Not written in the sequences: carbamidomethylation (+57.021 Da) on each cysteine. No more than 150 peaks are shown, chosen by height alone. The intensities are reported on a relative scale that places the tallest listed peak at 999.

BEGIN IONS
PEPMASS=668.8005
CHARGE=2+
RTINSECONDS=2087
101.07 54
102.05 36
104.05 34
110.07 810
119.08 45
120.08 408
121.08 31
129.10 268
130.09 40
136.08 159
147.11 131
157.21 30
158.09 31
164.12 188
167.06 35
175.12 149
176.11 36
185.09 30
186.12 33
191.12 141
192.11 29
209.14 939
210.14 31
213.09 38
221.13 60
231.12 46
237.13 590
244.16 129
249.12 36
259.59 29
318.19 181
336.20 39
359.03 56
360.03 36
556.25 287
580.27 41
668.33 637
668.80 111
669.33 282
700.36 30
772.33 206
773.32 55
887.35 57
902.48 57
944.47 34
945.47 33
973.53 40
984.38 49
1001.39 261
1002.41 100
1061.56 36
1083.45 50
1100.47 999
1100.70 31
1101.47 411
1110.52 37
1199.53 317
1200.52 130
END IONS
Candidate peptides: {"HVVNDTDMYSR": "very high"}
Elemental formula: C55H85N17O20S; Calculated mass: 1335.5877 Da; Cleavages seen: 7 of 10; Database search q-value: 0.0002; Precursor neutral mass: 1335.586 Da; Order not fixed by the main ion series: T6-D7, M8-S10
Matched peaks: 104.05 imm(M); 110.07 imm(H); 136.08 imm(Y); 158.09 y1-NH3+; 175.12 y1+; 209.14 a2+; 210.14 a2+ isotope; 237.13 b2+; 318.19 b3-H2O+; 336.20 b3+; 556.25 y4+; 668.80 prec++; 772.33 y6+; 887.35 y7+; 984.38 y8-NH3+; 1001.39 y8+; 1083.45 y9-NH3+; 1100.47 y9+; 1101.47 y9+ isotope; 1199.53 y10+

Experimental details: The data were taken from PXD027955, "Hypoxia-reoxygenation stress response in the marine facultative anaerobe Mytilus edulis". The sample derives from Mytilus edulis. Sample conditions: material: digestive gland mitochondria; extract: phosphoprotein enrichment; treatment: hypoxia-reoxygenation (10 min anoxia, 15 min reoxygenation). Cleaved with trypsin. Analysis was carried out on Q Exactive.